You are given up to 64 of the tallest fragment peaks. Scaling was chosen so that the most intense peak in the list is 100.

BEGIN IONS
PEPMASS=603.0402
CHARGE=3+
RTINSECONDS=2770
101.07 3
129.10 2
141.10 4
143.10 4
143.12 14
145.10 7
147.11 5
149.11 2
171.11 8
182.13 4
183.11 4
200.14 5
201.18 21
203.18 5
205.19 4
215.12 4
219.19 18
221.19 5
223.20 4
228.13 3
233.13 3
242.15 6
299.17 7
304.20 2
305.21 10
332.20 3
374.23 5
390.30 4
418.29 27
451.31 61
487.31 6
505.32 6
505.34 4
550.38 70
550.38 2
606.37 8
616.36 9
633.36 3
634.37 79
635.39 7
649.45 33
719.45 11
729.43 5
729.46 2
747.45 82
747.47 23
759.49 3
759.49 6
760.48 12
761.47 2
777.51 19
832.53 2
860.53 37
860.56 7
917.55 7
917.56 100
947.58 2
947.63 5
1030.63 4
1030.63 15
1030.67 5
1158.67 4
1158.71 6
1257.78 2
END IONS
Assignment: [iTRAQ8plex]-LSELIGIQVVK[iTRAQ8plex]
Confidence in the match: 99%
Mods: an iTRAQ 8-plex tag on the N-terminus and an iTRAQ 8-plex tag on K11 | Calculated monoisotopic mass: 1806.1440 Da | Measured neutral mass: 1806.099 Da | Residues the ladder does not order: none
Interpreted peaks:
917.56 b6
747.45 b4
634.37 b3
451.31 y1
860.53 b5
649.45 y3
418.29 b1
777.51 y4
1030.63 b7
143.12 IG-CO internal
760.48 y4-NH3
719.45 a4
305.21 tag ion
616.36 b3-H2O
606.37 a3
171.11 IG internal
299.17 GIQ internal
505.32 b2
487.31 b2-H2O
759.49 y4-H2O
1158.71 b8
242.15 IQ internal
200.14 QV-CO internal
729.43 b4-H2O
947.63 y6
390.30 a1
228.13 QV internal
101.07 immonium Q
550.38 y2
832.53 a5
1257.78 b9

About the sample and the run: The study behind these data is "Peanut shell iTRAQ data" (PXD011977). Sample: Arachis hypogaea. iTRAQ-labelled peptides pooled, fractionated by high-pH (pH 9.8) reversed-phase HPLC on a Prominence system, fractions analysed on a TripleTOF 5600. Conditions of this sample: run type: fraction series; material: shell; extract: high-pH reversed-phase peptide fraction; itraq channels: mixed treatment conditions. Enzyme: trypsin. The mass spectrometer used for acquisition was TripleTOF 5600.